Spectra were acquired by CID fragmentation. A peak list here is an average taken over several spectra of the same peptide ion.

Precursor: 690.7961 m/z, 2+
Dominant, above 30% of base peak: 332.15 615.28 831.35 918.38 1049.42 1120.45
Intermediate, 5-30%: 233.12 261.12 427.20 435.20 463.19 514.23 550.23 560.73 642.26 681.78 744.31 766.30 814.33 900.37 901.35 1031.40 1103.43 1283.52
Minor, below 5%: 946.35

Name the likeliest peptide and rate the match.
PYAMSSETSHDR [near certain]

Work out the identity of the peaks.
427.20 y3 | 514.23 y4 | 615.28 y5 | 744.31 y6 | 831.35 y7 | 918.38 y8 | 1049.42 y9 | 1120.45 y10 | 560.73 y10++ | 1283.52 y11 | 642.26 y11++ | 261.12 b2 | 332.15 b3 | 463.19 b4 | 550.23 b5 | 766.30 b7 | 900.37 y8-H2O | 901.35 y8-NH3 | 1031.40 y9-H2O | 1103.43 y10-NH3 | 233.12 a2 | 435.20 a4 | 681.78 p-H2O++

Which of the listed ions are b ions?
b2, b3, b4, b5 and b7.

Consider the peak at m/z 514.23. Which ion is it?
The identity of the m/z 514.23 peak is y4: the last 4 residues (SHDR), charge 1+.

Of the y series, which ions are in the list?
y3, y4, y5, y6, y7, y8, y9, y10 and y11.